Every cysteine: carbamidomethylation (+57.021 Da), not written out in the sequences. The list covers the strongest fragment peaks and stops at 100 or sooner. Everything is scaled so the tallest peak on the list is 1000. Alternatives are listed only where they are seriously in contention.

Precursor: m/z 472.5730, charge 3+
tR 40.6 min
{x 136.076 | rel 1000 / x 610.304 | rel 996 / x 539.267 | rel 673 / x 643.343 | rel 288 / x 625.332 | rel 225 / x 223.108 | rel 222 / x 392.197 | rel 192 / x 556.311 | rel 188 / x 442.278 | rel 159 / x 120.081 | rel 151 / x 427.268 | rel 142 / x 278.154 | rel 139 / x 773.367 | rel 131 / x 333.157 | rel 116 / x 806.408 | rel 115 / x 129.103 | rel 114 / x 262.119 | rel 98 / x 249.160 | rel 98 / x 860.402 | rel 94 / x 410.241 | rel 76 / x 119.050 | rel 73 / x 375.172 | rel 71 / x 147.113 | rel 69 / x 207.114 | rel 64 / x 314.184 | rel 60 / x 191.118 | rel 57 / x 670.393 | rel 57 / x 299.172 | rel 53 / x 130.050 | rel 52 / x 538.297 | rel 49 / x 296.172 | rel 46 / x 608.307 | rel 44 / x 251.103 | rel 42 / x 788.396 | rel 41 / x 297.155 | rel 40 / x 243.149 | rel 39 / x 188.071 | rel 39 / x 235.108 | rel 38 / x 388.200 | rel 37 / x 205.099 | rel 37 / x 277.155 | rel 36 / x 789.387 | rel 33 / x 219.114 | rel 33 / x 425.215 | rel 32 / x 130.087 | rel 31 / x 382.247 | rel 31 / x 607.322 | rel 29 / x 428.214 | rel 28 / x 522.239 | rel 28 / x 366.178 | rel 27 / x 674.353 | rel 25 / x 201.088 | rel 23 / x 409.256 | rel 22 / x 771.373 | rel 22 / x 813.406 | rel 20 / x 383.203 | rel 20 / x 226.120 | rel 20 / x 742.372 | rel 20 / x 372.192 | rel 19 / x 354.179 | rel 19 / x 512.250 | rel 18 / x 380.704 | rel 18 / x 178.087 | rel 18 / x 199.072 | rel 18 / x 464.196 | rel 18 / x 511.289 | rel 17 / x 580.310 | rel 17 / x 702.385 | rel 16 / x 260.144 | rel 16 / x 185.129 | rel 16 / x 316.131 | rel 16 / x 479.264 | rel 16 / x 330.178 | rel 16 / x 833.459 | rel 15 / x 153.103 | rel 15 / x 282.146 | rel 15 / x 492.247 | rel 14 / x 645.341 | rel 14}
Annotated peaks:
120.081  immonium F
129.103  y1-H2O
130.087  y1-NH3
136.076  immonium Y
147.113  y1
185.129  internal-AL
191.118  internal-AF-CO
207.114  internal-YA-CO
219.114  internal-AF
223.108  internal-SY-CO
226.120  b2-NH3
235.108  internal-YA
243.149  b2
251.103  internal-SY
260.144  y2-H2O
262.119  internal-FN
278.154  y2
296.172  b3-H2O
297.155  b3-NH3
299.172  internal-NAL
314.184  b3
333.157  internal-AFN
375.172  y3-NH3
392.197  y3
409.256  b4-H2O
410.241  b4-NH3
427.268  b4
428.214  internal-NALE
464.196  internal-AFNM
522.239  y4-NH3
538.297  b5-H2O
539.267  y4
556.311  b5
610.304  y5
625.332  b6-H2O
643.343  b6
773.367  y6
788.396  b7-H2O
789.387  b7-NH3
806.408  b7
860.402  y7
Ranked matches:
1. KNALESYAFNMK [99%]
Mods: none
Calculated monoisotopic mass: 1414.6915 Da
Precursor error: +4.0 ppm
Backbone bonds with an ion: 10 of 11
Order taken from the database: K1-N2

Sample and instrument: The sample was obtained from Homo sapiens. Dissociation method: HCD.